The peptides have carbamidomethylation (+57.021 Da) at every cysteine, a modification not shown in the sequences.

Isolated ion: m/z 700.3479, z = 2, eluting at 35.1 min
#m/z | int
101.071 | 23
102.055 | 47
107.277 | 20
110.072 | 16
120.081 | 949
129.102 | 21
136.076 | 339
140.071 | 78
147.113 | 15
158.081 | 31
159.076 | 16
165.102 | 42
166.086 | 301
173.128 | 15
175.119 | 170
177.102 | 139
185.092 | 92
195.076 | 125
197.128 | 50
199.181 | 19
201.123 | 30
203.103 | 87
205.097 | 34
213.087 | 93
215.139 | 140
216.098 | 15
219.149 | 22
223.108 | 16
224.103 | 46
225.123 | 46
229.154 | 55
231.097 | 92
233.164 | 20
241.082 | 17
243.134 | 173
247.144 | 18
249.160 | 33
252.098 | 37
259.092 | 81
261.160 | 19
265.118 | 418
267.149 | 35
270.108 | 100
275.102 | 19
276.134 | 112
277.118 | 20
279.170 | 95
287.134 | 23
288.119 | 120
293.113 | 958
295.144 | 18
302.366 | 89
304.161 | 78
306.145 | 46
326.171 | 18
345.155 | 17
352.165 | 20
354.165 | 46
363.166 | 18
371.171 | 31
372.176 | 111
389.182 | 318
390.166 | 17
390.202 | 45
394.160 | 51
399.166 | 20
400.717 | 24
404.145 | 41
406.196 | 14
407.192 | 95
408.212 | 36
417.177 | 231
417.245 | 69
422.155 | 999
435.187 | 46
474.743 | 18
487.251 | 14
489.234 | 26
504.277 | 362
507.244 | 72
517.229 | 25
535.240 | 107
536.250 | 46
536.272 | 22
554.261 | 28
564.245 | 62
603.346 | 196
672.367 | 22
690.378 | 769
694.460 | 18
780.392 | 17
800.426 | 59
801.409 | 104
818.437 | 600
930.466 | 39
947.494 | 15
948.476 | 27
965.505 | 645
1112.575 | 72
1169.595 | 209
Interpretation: ETGFFQSVSLER
Estimated probability: 0.99
Close rivals: none close
Molecular formula: C62H94N16O21 | Calculated monoisotopic mass: 1398.6779 Da | Explained intensity: 54% | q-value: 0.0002 | Observed mass: 1398.681 Da | Peptide ends: one end was not made by the enzyme | Order taken from the database: E1-T2
Peak labels: {"imm. F": 120.081, "y6": 690.378, "y8": 965.505, "y7": 818.437, "y4": 504.277, "b4-H2O": 417.177, "y10": 1169.595, "y5": 603.346, "int. LE": 243.134, "y1": 175.119, "int. LE-CO": 215.139, "int. GF-CO": 177.102, "b3": 288.119, "int. FQ": 276.134, "y7-NH3": 801.409, "b3-H2O": 270.108, "a4": 407.192, "b2-H2O": 213.087, "b2": 231.097, "a2": 203.103, "y2": 304.161, "y9": 1112.575, "y3": 417.245, "b5-H2O": 564.245, "y7-H2O": 800.426, "a1": 102.055, "int. LE-H2O": 225.123, "int. TGF": 306.145, "b4": 435.187, "int. FF-CO": 267.149, "int. GF": 205.097, "int. SL": 201.123, "y8-NH3": 948.476, "y7-H2O 2+": 400.717, "imm. Q": 101.071, "y2-NH3": 287.134, "y6-H2O": 672.367, "int. GFF": 352.165, "int. FQS": 363.166, "int. FF": 295.144, "y8-NH3 2+": 474.743, "int. FQS-H2O": 345.155, "int. TG": 159.076, "int. QS": 216.098, "int. SL-CO": 173.128, "y8-H2O": 947.494, "y4-NH3": 487.251}

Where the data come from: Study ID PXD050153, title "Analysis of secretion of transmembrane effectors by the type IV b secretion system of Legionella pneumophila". The sample was sourced from Legionella pneumophila. Digestion was done with trypsin. Acquired on Q Exactive with HCD.